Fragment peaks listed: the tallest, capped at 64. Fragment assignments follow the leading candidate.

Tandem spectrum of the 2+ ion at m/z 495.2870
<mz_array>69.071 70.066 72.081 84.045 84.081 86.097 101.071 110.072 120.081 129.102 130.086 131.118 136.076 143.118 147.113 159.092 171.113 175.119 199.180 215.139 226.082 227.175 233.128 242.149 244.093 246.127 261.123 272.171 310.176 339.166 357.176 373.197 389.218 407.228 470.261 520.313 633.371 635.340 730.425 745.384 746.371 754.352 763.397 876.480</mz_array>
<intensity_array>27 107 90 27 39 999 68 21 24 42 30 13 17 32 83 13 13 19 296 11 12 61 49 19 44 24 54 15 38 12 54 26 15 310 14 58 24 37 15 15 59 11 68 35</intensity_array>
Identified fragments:
- 86.097: L/I immonium
- 407.228: y3
- 199.180: a2
- 147.113: y1
- 101.071: Q immonium
- 763.397: y6
- 227.175: b2
- 746.371: y6-17
- 520.313: y4
- 261.123: internal IM[Oxidation]
- 357.176: internal IQD
- 233.128: internal IM[Oxidation]-28
- 244.093: internal QD
- 129.102: y1-18
- 84.081: K-17 immonium
- 635.340: y5
- 876.480: y7
- 130.086: y1-17
- 84.045: Q-17 immonium
- 373.197: y6-18^2+
- 242.149: internal IQ
- 389.218: y3-18
- 745.384: y6-18
- 470.261: b4
Likeliest peptide: IIQDLIM[Oxidation]K
Match probability: 99%
Next best: none
Modifications: oxidation on M7 | Precursor mass error: -3.3 ppm | Matched intensity: 82% | Cleavages seen: 6 of 7 | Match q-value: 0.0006 | Protein match: UPF0309 protein TEPIRE1_2171 (TEPIRE1_2171, F4LQY8) | Position in protein: 8-15

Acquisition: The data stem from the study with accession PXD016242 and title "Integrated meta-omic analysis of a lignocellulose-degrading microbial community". Sample conditions: organism: SEM1b microbial consortium (Ruminiclostridium thermocellum, Coprothermobacter proteolyticus, Methanothermobacter thermautotrophicus and others); material: cells from culture; medium: spruce cellulose medium; time: 13 h. The proteins were cleaved with trypsin. The instrument was Q Exactive, and the fragmentation method was HCD.